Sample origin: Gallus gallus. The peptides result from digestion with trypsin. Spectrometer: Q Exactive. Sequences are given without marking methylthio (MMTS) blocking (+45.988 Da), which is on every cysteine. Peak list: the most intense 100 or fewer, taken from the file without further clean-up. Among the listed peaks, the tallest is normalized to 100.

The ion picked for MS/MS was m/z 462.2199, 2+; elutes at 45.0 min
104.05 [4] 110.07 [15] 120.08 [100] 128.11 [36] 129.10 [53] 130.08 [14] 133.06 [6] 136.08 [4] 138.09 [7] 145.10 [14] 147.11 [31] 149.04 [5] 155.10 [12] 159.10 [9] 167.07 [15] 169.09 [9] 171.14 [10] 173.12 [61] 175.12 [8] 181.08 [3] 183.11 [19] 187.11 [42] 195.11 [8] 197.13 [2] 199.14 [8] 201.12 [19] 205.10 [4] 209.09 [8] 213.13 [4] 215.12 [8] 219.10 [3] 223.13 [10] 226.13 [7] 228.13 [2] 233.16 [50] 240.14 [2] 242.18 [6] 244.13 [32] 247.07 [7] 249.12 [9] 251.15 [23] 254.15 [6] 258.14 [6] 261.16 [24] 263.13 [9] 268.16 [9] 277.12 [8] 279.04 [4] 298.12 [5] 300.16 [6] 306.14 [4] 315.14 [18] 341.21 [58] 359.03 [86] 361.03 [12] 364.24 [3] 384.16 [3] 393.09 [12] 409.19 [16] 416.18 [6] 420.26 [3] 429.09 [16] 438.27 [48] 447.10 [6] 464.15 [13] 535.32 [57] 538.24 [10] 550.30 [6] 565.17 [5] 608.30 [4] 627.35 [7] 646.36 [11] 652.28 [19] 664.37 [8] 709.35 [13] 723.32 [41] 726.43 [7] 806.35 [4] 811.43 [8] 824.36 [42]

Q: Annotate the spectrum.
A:
  147.11 y1 +K
  409.19 y3 +CI
  538.24 y4 +E
  652.28 y5 +N
  723.32 y6 +A
  824.36 y7 +T
  201.12 b2 +VT
  129.10 y1-H2O
  242.18 y2-H2O
  806.35 y7-H2O
  183.11 b2-H2O
  254.15 b3-H2O

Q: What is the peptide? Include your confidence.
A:
#1 VTANECIK (confidence 99%)

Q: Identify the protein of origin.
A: Integrin beta (ITGB2, A0A8V0YJ29), residues 447 to 454 (not unique: other genes encoding it, 1).